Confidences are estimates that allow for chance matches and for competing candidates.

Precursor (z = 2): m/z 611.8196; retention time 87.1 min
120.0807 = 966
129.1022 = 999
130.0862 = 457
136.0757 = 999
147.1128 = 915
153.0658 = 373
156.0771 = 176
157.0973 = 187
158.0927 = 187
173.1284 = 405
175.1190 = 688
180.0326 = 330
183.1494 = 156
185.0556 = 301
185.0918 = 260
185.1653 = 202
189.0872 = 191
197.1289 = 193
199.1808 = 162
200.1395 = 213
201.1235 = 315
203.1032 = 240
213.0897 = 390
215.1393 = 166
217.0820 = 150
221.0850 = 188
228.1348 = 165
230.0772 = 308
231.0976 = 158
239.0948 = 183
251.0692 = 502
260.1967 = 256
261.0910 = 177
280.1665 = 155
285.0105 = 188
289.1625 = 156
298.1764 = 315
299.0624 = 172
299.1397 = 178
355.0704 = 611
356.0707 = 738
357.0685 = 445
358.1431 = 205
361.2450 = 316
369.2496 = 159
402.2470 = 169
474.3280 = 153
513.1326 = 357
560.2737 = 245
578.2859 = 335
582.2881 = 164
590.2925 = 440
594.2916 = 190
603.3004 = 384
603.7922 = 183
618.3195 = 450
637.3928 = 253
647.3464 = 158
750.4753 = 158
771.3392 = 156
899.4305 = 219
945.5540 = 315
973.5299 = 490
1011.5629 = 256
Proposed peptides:
1. DNENLYITIK	99%
Modified residues: none; Theoretical neutral mass: 1221.6241 Da; Matched intensity: 26%; Bond coverage: 7 of 9; Species: Homo sapiens
Ions assigned: 129.1022: y1-H2O, 130.0862: y1-NH3, 136.0757: imm. Y, 147.1128: y1, 230.0772: b2, 260.1967: y2, 361.2450: y3, 474.3280: y4, 603.3004: prec-NH3 2+, 637.3928: y5, 750.4753: y6

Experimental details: Sample source (organism): Homo sapiens. Cleavage enzyme: trypsin. The measurements used Q Exactive HF as the mass spectrometer and HCD for fragmentation.